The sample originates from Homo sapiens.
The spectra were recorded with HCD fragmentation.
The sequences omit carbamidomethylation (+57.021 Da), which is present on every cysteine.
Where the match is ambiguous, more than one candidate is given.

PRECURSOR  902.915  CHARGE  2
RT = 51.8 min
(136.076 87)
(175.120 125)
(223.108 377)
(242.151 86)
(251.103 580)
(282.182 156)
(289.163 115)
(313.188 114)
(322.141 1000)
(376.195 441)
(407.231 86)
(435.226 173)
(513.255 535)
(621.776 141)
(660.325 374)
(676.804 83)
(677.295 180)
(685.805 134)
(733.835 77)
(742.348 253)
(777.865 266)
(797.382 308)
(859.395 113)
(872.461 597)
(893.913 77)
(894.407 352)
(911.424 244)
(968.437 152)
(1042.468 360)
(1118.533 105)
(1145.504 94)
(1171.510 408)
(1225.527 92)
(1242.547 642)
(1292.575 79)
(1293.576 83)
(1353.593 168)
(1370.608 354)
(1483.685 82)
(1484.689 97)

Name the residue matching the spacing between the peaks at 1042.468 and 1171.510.
The observed gap, 129.042, agrees with the residue mass of glutamate (E), 129.043.

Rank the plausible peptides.
SYALQAEMNHFHSNR
Reliability: very strong
Could also be: none found

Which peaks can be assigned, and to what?
b3 = 322.141, y10 = 1242.547, b2 = 251.103, y4 = 513.255, y3 = 376.195, y9 = 1171.510, a2 = 223.108, y5 = 660.325, y8 = 1042.468, y11 = 1370.608, b8 = 894.407, y6 = 797.382, y13²⁺ = 777.865, y12²⁺ = 742.348, y7 = 911.424, y11-NH3²⁺ = 677.295, b4 = 435.226, y10²⁺ = 621.776, y11²⁺ = 685.805, y1 = 175.120, y2 = 289.163, int(ALQ) = 313.188, y14²⁺ = 859.395, y12 iso1 = 1484.689, b10 = 1145.504, y10-NH3 = 1225.527, immonium Y = 136.076, int(LQ) = 242.151, a4 = 407.231, y11-H2O²⁺ = 676.804, b11 iso1 = 1293.576, y12 = 1483.685, b11 = 1292.575, y12-NH3²⁺ = 733.835, precursor-H2O²⁺ = 893.913

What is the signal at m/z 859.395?
The peak at m/z 859.395 is the ion y14²⁺, which here means the last 14 residues (YALQAEMNHFHSNR), charge 2+.